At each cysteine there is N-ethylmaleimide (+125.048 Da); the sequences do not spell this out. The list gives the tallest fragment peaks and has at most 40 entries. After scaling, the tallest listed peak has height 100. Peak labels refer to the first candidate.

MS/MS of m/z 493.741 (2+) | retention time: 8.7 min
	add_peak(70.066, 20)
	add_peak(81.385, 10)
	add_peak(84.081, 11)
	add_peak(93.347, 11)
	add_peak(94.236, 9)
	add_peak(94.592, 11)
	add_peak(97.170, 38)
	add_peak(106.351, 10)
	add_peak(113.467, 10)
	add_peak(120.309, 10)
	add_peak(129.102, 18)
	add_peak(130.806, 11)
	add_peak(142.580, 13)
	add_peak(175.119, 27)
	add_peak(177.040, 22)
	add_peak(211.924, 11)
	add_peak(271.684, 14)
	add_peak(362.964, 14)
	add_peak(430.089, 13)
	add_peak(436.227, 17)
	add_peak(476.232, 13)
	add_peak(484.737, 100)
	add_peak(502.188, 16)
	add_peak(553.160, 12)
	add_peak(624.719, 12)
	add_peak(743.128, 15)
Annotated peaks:
* 175.119 = y1
* 436.227 = y7²⁺
* 502.188 = b4
* 484.737 = parent-H2O²⁺
* 70.066 = immonium P
Proposed peptide: DRDDGPRR, 0.90
Chemical formula: C37H63N17O15; Calculated mass: 985.4690 Da; Share of listed intensity explained: 39%; Cleavages seen: 3 of 7; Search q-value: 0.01; Order taken from the database: R2-D4, G5-R7

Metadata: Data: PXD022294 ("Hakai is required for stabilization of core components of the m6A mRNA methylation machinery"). This sample is of Drosophila melanogaster origin. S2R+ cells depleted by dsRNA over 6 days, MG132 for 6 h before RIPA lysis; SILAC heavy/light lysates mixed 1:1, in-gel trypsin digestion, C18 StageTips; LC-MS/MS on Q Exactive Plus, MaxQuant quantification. Sample conditions: strain: S2R+; material: cells; genotype: control knockdown (lacZ dsRNA). Protease used: trypsin. Fragmentation was carried out by HCD, with Q Exactive Plus as the instrument.